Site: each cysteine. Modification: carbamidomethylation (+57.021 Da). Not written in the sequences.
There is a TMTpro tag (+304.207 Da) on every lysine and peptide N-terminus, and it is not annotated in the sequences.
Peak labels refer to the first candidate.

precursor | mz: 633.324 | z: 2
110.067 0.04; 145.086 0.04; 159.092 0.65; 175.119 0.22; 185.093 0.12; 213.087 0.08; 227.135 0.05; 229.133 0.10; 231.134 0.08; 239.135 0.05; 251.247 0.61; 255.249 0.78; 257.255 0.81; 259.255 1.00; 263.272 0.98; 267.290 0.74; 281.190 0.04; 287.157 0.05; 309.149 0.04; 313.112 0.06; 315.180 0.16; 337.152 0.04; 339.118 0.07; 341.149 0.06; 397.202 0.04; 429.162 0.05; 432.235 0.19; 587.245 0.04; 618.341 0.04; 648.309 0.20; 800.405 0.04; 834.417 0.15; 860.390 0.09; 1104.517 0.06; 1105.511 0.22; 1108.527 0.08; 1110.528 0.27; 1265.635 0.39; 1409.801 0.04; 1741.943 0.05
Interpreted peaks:
- y1 +R, 175.119
- y3 +WA, 432.235
- y5 +TD, 648.309
- y7 +PD, 860.390
- b3 +TPD, 618.341
- b5 +TD, 834.417
- imm W, 159.092
Peptide matches:
1. TPDTDWAR, 55%
2. something unlisted, 45%
Observed mass: 1264.633 Da

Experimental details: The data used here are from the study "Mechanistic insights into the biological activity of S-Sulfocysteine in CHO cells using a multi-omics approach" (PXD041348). The sample material stems from Cricetulus griseus. Experimental condition: run type: fraction series; strain: CHO-K1 GS; material: cells; extract: tryptic peptides, high pH reversed-phase fraction; fraction: fraction 2. Peptides were produced with trypsin as the protease. What were the spectra measured on? timsTOF Pro.